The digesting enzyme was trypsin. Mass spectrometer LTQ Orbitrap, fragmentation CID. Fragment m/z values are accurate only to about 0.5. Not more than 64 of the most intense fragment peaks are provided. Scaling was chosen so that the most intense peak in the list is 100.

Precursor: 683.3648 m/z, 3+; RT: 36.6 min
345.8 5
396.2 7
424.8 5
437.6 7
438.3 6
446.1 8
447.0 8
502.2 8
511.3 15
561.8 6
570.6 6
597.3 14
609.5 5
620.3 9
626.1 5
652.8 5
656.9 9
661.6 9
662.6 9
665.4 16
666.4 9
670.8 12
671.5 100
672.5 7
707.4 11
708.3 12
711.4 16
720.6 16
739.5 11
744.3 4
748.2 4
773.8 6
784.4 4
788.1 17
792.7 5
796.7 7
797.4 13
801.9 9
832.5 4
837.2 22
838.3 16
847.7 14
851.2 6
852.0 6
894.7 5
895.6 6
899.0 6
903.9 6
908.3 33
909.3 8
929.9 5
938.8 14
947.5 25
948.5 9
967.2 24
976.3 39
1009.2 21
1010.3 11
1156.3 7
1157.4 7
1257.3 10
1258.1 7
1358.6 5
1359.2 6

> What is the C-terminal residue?
It is lysine (K).

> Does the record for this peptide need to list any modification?
Negative.

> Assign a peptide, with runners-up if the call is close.
PGSITPHTTFTAEVYVLSK - 0.99

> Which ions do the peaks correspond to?
976.3: y18²⁺
908.3: y8
947.5: y17²⁺
837.2: y7
1009.2: y9
720.6: b14²⁺
711.4: b14-H2O²⁺
847.7: y15²⁺
670.8: b13²⁺ or y12-H2O²⁺
708.3: y6
1010.3: y9 13C
1257.3: y11
801.9: b15²⁺
620.3: y11-H2O²⁺
661.6: b13-H2O²⁺
446.1: y4
909.3: y8 13C
437.6: b9-H2O²⁺
796.7: y14²⁺
1258.1: y11 13C
396.2: b8²⁺
1156.3: y10
570.6: b11²⁺
903.9: y16²⁺
851.2: b16²⁺
792.7: b15-H2O²⁺
1358.6: y12
748.2: y13²⁺

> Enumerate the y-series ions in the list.
y4, y6, y7, y8, y9, y10, y11, y12, y13, y14, y15, y16, y17 and y18.

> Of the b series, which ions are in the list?
b8, b11, b14, b15 and b16.